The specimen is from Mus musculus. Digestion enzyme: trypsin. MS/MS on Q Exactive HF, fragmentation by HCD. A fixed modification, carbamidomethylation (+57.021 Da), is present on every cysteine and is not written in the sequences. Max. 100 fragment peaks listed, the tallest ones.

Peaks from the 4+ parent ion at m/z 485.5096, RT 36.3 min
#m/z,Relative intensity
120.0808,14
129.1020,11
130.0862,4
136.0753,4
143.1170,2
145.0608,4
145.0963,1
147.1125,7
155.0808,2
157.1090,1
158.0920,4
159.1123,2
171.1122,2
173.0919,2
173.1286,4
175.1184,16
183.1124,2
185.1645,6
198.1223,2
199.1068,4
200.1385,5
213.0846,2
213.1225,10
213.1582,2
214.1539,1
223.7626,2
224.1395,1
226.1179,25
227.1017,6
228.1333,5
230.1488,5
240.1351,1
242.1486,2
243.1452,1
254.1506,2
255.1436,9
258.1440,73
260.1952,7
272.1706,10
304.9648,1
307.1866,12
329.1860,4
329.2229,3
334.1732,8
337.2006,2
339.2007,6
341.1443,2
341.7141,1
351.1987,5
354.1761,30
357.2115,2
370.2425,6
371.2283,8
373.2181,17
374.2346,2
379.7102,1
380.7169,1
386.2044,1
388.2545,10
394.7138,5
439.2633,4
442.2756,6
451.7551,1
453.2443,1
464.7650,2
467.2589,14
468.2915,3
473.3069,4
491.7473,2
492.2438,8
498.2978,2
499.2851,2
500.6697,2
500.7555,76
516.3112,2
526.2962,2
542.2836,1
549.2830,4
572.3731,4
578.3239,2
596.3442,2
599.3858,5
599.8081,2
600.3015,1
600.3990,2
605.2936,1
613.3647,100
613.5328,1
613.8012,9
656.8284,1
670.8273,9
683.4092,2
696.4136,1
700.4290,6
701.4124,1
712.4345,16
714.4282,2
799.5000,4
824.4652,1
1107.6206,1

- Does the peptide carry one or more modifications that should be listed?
  Modifications to report: none.

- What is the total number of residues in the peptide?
  Number of residues: 17.

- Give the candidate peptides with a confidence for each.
  RRPGPHSPDPENLLTPR
Estimated probability: 0.99

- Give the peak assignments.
  175.1184 y1+, 272.1706 y2+, 373.2181 y3+, 599.3858 y5+, 157.1090 b2++, 351.1987 b6++, 394.7138 b7++, 500.7555 b9++, 334.1732 b9+++, 549.2830 b10++, 613.8012 b11++, 670.8273 b12++, 158.0920 y1-NH3+, 255.1436 y2-NH3+, 468.2915 y4-H2O+, 824.4652 y7-H2O+, 386.2044 b7-NH3++, 491.7473 b9-H2O++, 492.2438 b9-NH3++, 605.2936 b11-NH3++, 341.1443 internal PEN
Probably mixed in: SGLVPQQIK/2 at m/z 485.29, with 145.0608 b2+, 147.1125 y1+, 258.1440 b3+, 260.1952 y2+, 357.2115 b4+, 388.2545 y3+, 516.3112 y4+, 613.3647 y5+, 712.4345 y6+